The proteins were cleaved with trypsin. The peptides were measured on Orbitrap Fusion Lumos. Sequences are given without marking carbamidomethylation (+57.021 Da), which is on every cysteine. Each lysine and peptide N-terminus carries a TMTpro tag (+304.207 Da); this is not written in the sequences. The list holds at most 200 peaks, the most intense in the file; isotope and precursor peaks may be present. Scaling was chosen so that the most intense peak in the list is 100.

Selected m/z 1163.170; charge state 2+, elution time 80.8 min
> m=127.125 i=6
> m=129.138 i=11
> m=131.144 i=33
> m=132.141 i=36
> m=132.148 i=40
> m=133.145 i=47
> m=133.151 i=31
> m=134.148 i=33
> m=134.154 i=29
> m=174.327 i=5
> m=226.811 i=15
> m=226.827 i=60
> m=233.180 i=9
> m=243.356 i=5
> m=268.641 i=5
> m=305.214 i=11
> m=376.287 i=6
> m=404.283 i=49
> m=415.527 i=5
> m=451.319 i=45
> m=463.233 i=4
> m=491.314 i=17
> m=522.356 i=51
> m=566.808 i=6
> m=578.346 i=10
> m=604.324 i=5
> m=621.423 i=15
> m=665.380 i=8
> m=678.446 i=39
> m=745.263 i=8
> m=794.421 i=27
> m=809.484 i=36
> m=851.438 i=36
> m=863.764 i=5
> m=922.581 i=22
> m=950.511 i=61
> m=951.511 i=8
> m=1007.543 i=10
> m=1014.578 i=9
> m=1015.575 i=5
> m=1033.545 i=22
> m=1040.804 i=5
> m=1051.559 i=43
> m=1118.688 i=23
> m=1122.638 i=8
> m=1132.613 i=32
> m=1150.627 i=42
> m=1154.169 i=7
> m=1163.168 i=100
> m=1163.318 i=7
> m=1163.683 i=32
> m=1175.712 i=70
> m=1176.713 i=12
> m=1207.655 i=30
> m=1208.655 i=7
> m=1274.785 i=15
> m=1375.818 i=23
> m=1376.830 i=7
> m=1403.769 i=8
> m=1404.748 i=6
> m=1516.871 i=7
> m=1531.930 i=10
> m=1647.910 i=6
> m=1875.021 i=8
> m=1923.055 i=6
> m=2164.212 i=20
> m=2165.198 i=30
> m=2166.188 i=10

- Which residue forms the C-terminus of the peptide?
  K (lysine).

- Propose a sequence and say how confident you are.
  - VSSSEGVTVGPVLMGVAK [high, 99%]

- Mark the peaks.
  prec^2 = 1163.17, y9 = 1175.71, b7 = 950.51, y2 = 522.36, b1 = 404.28, reporter = 133.15, y1 = 451.32, b8 = 1051.56, b9 = 1150.63, reporter = 132.15, y4 = 678.45, reporter = 132.14, b6 = 851.44, y5 = 809.48, reporter = 134.15, reporter = 131.14, b9-18 = 1132.61, reporter = 133.15, b10 = 1207.66, reporter = 134.15, b5 = 794.42, y8 = 1118.69, y11 = 1375.82, y6 = 922.58, b8-18 = 1033.55, b2 = 491.31, y10 = 1274.79, y3 = 621.42, y9 isotope = 1176.71, reporter = 129.14, intact tag = 305.21, b3 = 578.35, y13 = 1531.93, b12 = 1403.77, b7 isotope = 951.51, b17 = 1875.02, a9 = 1122.64, b4 = 665.38, y11 isotope = 1376.83, b10 isotope = 1208.66, prec-18^2 = 1154.17, reporter = 127.13, b14 = 1647.91, a1 = 376.29

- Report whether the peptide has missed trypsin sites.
  No site was missed.

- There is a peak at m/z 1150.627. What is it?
  m/z 1150.627 is due to b9, that is, the first 9 residues (VSSSEGVTV), charge 1+.